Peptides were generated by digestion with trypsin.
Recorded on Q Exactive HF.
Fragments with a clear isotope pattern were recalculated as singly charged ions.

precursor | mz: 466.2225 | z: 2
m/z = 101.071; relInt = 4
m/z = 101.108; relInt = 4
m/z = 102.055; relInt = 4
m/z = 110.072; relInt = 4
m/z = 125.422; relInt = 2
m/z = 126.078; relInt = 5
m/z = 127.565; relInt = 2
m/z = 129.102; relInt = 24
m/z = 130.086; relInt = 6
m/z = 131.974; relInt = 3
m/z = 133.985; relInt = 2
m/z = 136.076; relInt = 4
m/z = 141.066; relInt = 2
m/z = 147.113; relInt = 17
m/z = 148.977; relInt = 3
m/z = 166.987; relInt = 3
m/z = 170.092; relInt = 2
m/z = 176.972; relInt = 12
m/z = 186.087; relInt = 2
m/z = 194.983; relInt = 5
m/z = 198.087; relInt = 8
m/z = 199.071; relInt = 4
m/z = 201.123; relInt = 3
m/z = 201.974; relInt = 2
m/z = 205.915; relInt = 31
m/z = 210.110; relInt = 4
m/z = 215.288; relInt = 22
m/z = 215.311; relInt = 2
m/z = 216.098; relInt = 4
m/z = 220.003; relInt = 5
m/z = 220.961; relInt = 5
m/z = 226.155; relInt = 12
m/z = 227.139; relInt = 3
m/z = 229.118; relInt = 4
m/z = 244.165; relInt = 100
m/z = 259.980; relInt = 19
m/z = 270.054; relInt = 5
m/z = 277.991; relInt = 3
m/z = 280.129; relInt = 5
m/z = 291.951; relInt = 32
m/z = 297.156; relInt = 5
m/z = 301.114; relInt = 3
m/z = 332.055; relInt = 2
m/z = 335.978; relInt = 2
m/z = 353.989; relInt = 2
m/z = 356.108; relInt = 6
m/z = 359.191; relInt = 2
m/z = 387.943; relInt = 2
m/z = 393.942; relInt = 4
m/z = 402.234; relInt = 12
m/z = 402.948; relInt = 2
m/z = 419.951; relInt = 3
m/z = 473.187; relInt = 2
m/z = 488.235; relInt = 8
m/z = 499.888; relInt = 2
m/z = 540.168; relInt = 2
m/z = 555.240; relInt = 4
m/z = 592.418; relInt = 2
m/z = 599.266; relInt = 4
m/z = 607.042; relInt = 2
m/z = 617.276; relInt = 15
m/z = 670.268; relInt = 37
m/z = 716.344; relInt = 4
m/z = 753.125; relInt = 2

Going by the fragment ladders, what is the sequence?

The 2+ precursor at m/z 466.2225 corresponds to a neutral mass of 930.430 Da.

y series, C-terminal residue first, counted from water plus a proton (19.018):
y1 147.113: +128.095 = K
y2 244.165: +97.052 = P
y3 359.191: +115.026 = D
y4 488.235: +129.044 = E
y5 617.276: +129.041 = E
y6 716.344: +99.068 = V
Mass difference, last y ion to MH+: 215.09 = possibly N + T, or Q + S

Result: <215.09>VEEDPK, incomplete where a mass is shown.

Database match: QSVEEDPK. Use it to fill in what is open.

The gap of 215.09 is QS, calculated 215.091.
Peptide mass: 930.429 Da (calculated).

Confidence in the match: 0.99
Annotation:
y2+: 244.165
b6-H2O+: 670.268
y1-H2O+: 129.102
y1+: 147.113
y5+: 617.276
y2-H2O+: 226.155
b2-H2O+: 198.087
y4+: 488.235
y1-NH3+: 130.086
b3-H2O+: 297.156
a1+: 101.071
y6+: 716.344
b2+: 216.098
int VE: 229.118
imm. E: 102.055
imm. K: 101.108
y5-H2O+: 599.266
b2-NH3+: 199.071
b5-H2O+: 555.240
int VE-CO: 201.123
y2-NH3+: 227.139
y3+: 359.191
int VEED: 473.187